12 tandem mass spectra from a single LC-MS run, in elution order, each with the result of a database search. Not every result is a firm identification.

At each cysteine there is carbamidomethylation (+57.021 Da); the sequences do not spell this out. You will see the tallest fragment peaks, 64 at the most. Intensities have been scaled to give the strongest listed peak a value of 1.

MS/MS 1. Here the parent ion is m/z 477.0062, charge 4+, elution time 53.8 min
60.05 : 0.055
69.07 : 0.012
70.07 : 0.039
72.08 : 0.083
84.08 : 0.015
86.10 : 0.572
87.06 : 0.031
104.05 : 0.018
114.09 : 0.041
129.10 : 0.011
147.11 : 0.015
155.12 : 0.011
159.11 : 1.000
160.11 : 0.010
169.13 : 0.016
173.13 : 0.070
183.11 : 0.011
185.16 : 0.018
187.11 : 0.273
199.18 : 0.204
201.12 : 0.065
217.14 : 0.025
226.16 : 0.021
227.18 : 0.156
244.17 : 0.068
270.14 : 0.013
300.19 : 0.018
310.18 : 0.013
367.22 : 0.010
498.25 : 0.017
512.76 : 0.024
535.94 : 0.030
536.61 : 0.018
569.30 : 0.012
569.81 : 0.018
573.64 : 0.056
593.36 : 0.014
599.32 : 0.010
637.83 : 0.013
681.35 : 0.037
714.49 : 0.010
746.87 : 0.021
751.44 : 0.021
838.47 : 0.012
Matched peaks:
* 147.11 = y1 +K
* 244.17 = y2 +P
* 599.32 = y6
* 512.76 = y10²⁺
* 569.30 = y11²⁺ +L
* 637.83 = y12²⁺ +H
* 681.35 = y13²⁺ +S
* 746.87 = y14²⁺ +M
* 498.25 = y14³⁺
* 535.94 = y15³⁺ +L
* 573.64 = y16³⁺ +I
* 187.11 = b2 +SV
* 300.19 = b3 +I
* 129.10 = y1-H2O
* 226.16 = y2-H2O
* 60.05 = a1
* 159.11 = a2
* 199.18 = int. IL-CO
* 227.18 = int. IL
* 70.07 = imm. P
* 72.08 = imm. V
* 84.08 = imm. K-NH3
* 86.10 = imm. L/I
* 87.06 = imm. N
* 104.05 = imm. M
Call: SVILMSHLGRPDGSPNPK
Probability: 0.99

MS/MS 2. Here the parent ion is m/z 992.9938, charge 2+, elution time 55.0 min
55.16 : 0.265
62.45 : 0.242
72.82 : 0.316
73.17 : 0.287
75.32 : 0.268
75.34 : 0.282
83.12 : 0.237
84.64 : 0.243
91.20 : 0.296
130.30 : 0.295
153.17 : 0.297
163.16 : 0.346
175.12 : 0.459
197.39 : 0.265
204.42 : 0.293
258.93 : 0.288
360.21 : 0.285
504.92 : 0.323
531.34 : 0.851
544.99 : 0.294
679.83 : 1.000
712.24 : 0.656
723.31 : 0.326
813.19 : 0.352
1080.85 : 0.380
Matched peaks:
* 175.12 = y1 +R
* 531.34 = y4 +SIR
* 679.83 = y12²⁺
Call: GDIIIDGGNSHYPDSIRR
Probability: 0.60
Also possible: other (0.40)

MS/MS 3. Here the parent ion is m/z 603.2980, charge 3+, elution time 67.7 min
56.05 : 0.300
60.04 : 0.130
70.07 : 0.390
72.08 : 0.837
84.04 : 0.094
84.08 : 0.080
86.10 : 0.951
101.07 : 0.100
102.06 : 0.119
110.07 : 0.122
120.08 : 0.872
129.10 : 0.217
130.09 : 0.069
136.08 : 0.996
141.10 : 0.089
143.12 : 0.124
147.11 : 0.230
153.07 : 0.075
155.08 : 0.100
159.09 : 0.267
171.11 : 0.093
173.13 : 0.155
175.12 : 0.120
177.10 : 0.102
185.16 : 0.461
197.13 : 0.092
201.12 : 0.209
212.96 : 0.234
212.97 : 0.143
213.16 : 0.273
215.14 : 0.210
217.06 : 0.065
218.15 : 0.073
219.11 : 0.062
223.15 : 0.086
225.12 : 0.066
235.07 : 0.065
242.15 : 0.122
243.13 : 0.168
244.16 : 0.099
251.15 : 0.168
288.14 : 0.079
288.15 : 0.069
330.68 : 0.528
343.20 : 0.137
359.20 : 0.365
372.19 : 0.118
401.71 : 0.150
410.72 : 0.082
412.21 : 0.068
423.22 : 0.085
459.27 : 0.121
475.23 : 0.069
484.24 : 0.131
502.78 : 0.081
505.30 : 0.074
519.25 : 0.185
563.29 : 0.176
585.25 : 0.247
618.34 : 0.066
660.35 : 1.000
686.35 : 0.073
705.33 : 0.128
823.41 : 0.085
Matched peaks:
* 175.12 = y1 +R
* 359.20 = y3 +PS
* 563.29 = y5 +GF
* 660.35 = y6 +P
* 330.68 = y6²⁺
* 823.41 = y7 +Y
* 412.21 = y7²⁺
* 251.15 = b2 +HI
* 410.72 = b9-H2O²⁺
* 484.24 = b10-H2O²⁺
* 223.15 = a2
* 155.08 = int. PG
* 173.13 = int. LS-CO
* 185.16 = int. IV-CO
* 201.12 = int. LS
* 213.16 = int. IV
* 217.06 = int. SM[Oxidation]-H2O
* 235.07 = int. SM[Oxidation]
* 60.04 = imm. S
* 70.07 = imm. P
* 72.08 = imm. V
* 86.10 = imm. L/I
* 110.07 = imm. H
* 120.08 = imm. F
* 136.08 = imm. Y
Call: HIVLSGGSSM[Oxidation]YPGFPSR
Probability: 0.90

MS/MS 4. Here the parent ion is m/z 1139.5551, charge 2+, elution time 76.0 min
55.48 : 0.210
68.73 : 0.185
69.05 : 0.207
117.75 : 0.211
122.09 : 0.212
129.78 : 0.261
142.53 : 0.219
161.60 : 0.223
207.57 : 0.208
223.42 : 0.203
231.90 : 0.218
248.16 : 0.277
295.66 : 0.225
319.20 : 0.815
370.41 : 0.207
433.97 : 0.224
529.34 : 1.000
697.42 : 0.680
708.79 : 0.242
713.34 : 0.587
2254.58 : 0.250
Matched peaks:
* 248.16 = y2 +TK
* 319.20 = y3 +A
* 529.34 = y5 +PI
* 697.42 = y7 +PA
Call: IGEGDTGLNTGGM[Oxidation]GAYAPAPIATK
Probability: 0.60
Also possible: other (0.40)

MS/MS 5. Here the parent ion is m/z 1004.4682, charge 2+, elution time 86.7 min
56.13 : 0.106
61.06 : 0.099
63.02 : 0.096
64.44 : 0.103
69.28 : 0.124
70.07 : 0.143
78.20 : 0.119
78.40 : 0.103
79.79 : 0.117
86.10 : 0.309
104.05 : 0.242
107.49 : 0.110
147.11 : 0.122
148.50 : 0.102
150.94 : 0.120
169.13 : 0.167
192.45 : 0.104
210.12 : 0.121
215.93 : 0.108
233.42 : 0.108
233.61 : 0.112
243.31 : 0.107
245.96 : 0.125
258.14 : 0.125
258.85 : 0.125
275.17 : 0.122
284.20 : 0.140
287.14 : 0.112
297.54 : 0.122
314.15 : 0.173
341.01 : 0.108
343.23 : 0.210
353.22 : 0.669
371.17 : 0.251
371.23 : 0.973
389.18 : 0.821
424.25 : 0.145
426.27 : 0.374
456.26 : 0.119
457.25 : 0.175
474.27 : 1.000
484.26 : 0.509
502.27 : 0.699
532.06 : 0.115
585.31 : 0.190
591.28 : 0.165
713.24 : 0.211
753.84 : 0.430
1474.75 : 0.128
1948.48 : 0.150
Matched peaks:
* 147.11 = y1 +K
* 275.17 = y3 +GA
* 591.28 = y6 +DNS
* 753.84 = y15²⁺
* 389.18 = b4
* 502.27 = b5 +L
* 258.14 = y3-NH3
* 314.15 = b3-H2O
* 371.17 = b4-H2O
* 484.26 = b5-H2O
* 474.27 = a5
* 284.20 = int. LGL
* 371.23 = int. SLGL
* 424.25 = int. PVGAV
* 70.07 = imm. P
* 86.10 = imm. L/I
* 104.05 = imm. M
Call: MSLGLPVGAVM[Oxidation]NCADNSGAK
Probability: 0.90

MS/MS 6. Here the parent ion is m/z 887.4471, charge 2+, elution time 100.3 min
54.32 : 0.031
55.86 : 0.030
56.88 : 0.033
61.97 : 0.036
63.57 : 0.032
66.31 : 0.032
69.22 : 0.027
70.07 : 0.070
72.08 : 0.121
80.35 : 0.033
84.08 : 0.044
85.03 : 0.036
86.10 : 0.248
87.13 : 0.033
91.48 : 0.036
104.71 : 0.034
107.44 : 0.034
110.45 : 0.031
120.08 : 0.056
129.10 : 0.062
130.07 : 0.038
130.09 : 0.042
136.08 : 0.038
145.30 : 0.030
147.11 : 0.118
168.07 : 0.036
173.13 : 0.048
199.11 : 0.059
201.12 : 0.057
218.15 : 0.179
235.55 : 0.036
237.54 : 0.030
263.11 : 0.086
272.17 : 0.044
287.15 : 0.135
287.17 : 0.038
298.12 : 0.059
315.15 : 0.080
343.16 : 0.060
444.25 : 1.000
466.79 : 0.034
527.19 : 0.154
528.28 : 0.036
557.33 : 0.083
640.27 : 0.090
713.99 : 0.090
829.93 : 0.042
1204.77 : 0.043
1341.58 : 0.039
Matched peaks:
* 147.11 = y1 +K
* 218.15 = y2 +A
* 444.25 = y4 +PE
* 557.33 = y5 +I
* 315.15 = b2 +QW
* 129.10 = y1-H2O
* 130.09 = y1-NH3
* 201.12 = y2-NH3
* 298.12 = b2-NH3
* 527.19 = b5-NH3
* 640.27 = b6-NH3
* 287.15 = a2
* 343.16 = int. GGDI
* 70.07 = imm. P
* 72.08 = imm. V
* 84.08 = imm. K-NH3
* 86.10 = imm. L/I
Call: QWGGDIINM[Oxidation]SVIPEAK
Probability: 0.90

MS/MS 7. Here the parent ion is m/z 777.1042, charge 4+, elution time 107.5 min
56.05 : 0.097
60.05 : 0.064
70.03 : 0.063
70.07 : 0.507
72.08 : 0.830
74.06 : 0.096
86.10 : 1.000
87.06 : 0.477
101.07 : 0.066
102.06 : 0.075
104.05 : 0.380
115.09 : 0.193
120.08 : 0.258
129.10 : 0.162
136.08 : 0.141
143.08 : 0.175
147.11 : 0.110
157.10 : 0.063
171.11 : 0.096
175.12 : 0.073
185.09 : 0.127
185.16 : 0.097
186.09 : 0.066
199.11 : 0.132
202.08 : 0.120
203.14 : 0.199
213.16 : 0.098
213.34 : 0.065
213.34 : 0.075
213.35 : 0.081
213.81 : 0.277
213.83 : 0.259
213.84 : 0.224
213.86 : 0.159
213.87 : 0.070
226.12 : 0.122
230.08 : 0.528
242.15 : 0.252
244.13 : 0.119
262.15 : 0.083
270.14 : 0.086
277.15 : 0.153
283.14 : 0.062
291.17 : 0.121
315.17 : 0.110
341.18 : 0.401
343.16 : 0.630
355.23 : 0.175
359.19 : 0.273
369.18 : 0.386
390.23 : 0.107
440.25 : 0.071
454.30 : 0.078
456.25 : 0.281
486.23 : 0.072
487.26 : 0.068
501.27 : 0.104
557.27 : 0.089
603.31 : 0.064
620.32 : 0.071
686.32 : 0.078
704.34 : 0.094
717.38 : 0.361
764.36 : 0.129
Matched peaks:
* 147.11 = y1 +K
* 74.06 = y1²⁺
* 291.17 = y3 +GS
* 390.23 = y4 +V
* 717.38 = y7 +PTE
* 359.19 = y7²⁺
* 143.08 = b2 +AA
* 244.13 = b3 +T
* 486.23 = b6 +GGQ
* 557.27 = b7 +A
* 704.34 = b8 +F
* 129.10 = y1-H2O
* 501.27 = y5-H2O
* 226.12 = b3-H2O
* 283.14 = b4-H2O
* 686.32 = b8-H2O
* 115.09 = a2
* 60.05 = imm. S
* 70.07 = imm. P
* 72.08 = imm. V
* 87.06 = imm. N
* 101.07 = imm. Q
* 102.06 = imm. E
* 104.05 = imm. M
* 120.08 = imm. F
Call: AATGGQAFPQAVFDHWEEMNSNPTEVGSK
Probability: 0.90

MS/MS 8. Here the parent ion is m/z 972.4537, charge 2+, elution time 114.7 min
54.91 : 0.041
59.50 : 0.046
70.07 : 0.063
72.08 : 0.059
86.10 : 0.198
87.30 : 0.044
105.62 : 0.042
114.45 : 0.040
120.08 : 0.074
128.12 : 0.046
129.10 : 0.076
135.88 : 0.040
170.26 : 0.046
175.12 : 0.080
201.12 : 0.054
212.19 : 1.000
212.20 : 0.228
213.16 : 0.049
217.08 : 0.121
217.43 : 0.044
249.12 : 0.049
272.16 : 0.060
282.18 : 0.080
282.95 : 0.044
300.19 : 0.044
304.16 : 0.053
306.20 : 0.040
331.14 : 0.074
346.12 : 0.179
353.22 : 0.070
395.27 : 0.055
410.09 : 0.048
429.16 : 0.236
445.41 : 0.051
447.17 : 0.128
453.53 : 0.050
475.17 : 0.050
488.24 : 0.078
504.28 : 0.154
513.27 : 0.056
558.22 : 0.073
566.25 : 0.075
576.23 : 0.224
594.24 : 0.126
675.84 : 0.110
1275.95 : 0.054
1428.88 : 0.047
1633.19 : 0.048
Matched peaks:
* 175.12 = y1 +R
* 304.16 = y2 +E
* 504.28 = y4 +SI
* 675.84 = y12²⁺
* 217.08 = b2 +TD
* 346.12 = b3 +E
* 447.17 = b4 +T
* 594.24 = b5 +F
* 429.16 = b4-H2O
* 576.23 = b5-H2O
* 566.25 = a5
* 282.18 = int. VIS-H2O
* 300.19 = int. VIS
* 70.07 = imm. P
* 72.08 = imm. V
* 86.10 = imm. L/I
* 120.08 = imm. F
Call: TDETFPAGFM[Oxidation]DVISIER
Probability: 0.90

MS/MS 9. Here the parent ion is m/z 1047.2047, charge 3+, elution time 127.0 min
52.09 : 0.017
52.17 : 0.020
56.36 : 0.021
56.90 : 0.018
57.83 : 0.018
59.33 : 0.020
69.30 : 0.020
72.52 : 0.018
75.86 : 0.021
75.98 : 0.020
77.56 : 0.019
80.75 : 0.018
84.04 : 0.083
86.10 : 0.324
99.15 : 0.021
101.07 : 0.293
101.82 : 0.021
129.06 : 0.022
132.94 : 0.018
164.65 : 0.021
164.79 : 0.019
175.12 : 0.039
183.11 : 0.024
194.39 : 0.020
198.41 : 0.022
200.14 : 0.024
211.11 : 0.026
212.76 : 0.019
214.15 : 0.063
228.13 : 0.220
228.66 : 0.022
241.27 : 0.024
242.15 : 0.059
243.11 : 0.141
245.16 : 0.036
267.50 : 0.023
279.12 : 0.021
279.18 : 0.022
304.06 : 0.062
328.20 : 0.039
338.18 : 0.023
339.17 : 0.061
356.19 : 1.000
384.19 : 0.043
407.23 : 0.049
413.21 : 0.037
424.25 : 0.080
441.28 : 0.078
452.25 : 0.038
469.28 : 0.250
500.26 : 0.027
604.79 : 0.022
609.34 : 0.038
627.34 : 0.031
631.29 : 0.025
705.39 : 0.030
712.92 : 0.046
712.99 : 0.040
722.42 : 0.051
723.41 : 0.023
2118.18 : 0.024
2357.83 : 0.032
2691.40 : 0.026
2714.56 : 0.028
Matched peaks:
* 175.12 = y1 +R
* 500.26 = y4 +TSH
* 228.13 = b2 +IN
* 356.19 = b3 +Q
* 469.28 = b4 +I
* 627.34 = b6 +GT
* 211.11 = b2-NH3
* 338.18 = b3-H2O
* 339.17 = b3-NH3
* 452.25 = b4-NH3
* 609.34 = b6-H2O
* 722.42 = b7-H2O
* 723.41 = b7-NH3
* 200.14 = a2
* 328.20 = a3
* 441.28 = a4
* 214.15 = int. QI-CO
* 242.15 = int. QI
* 243.11 = int. NQ
* 413.21 = int. NQIG
* 84.04 = imm. E-H2O
* 86.10 = imm. L/I
* 101.07 = imm. Q
Call: INQIGTISESIQAVQLAQSNGWGIMTSHR
Probability: 0.60
Also possible: other (0.40)

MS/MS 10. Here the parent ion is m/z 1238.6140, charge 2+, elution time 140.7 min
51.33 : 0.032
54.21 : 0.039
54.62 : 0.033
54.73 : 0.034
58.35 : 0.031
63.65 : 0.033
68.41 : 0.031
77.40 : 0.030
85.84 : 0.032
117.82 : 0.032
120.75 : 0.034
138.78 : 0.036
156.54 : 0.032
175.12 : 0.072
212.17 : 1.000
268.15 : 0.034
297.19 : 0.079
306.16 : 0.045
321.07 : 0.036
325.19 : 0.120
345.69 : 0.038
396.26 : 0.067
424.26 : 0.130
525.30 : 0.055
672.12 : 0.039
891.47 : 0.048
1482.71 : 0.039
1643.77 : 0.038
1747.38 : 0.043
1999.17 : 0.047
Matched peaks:
* 175.12 = y1 +R
* 306.16 = y2 +M
* 325.19 = b4
* 424.26 = b5 +V
* 525.30 = b6 +T
* 297.19 = a4
* 396.26 = a5
Call: AGPVVTDNGNFIIDAPFAEELMR
Probability: 0.60
Also possible: other (0.40)

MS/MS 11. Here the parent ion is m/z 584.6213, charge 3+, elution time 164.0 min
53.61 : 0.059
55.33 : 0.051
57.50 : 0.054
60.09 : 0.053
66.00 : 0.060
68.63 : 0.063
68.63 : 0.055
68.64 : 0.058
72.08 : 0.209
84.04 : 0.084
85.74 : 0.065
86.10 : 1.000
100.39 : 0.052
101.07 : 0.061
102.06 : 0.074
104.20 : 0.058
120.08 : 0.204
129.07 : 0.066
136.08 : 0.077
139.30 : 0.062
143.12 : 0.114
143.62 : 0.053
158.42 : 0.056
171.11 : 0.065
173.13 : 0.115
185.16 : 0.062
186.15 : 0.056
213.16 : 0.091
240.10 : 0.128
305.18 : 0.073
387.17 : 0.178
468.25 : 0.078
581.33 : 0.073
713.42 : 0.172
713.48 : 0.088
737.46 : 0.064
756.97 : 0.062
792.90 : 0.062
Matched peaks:
* 305.18 = y3 +ASK
* 468.25 = y4 +Y
* 581.33 = y5 +L
* 240.10 = b2 +[Gln->pyro-Glu]-QQ
* 387.17 = b3 +F
* 84.04 = a1
* 86.10 = imm. L/I
* 101.07 = imm. Q
* 102.06 = imm. E
* 120.08 = imm. F
* 136.08 = imm. Y
Call: [Gln->pyro-Glu]-QQFIDDLEQALYASK
Probability: 0.90

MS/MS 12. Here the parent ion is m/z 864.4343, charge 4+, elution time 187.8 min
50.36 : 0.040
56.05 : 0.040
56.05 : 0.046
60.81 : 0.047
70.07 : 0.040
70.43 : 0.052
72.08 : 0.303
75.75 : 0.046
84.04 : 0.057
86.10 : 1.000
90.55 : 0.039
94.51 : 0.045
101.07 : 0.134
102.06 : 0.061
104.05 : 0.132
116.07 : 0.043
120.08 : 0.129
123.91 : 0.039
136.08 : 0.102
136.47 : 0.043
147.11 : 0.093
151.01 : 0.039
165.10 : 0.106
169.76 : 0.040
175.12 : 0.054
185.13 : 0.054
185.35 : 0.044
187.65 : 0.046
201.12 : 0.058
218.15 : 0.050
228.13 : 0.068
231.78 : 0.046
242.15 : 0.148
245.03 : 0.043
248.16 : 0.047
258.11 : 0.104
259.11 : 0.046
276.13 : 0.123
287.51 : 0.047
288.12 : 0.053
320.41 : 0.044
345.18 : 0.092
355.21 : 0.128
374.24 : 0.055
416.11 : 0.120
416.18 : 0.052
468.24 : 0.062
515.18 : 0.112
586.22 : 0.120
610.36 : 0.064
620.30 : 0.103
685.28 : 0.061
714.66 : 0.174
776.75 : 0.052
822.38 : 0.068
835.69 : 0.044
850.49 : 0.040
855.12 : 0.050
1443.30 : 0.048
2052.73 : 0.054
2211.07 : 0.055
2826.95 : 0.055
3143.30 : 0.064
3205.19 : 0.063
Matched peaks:
* 147.11 = y1 +K
* 218.15 = y2 +A
* 355.21 = y3 +H
* 610.36 = y6 +AAI
* 276.13 = b2 +FQ
* 620.30 = b6
* 822.38 = b8 +MA
* 201.12 = y2-NH3
* 259.11 = b2-NH3
* 185.13 = int. AL
* 228.13 = int. NL
* 242.15 = int. LQ
* 258.11 = int. QE
* 288.12 = int. EAS
* 345.18 = int. SSAV
* 416.18 = int. QEAS
* 72.08 = imm. V
* 84.04 = imm. E-H2O
* 86.10 = imm. L/I
* 101.07 = imm. Q
* 102.06 = imm. E
* 104.05 = imm. M
* 120.08 = imm. F
* 136.08 = imm. Y
Call: FQSSAVMALQEASEAYLVSLFEDTNLAAIHAK
Probability: 0.60
Also possible: other (0.40)

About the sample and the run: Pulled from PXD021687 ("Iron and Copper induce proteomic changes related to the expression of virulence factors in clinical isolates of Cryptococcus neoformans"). The sample was sourced from Cryptococcus neoformans VNI. The study asks how combined iron and copper exposure changes the cytoplasmic proteome of two clinical isolates of Cryptococcus neoformans var. grubii VNI with high and low pathogenicity. Each isolate was grown in minimal medium with or without 50 µM iron plus 500 µM copper, in four biological replicates, and the conditions were compared by label-free quantitative proteomics. The protease here was trypsin. Instrument | Q Exactive HF.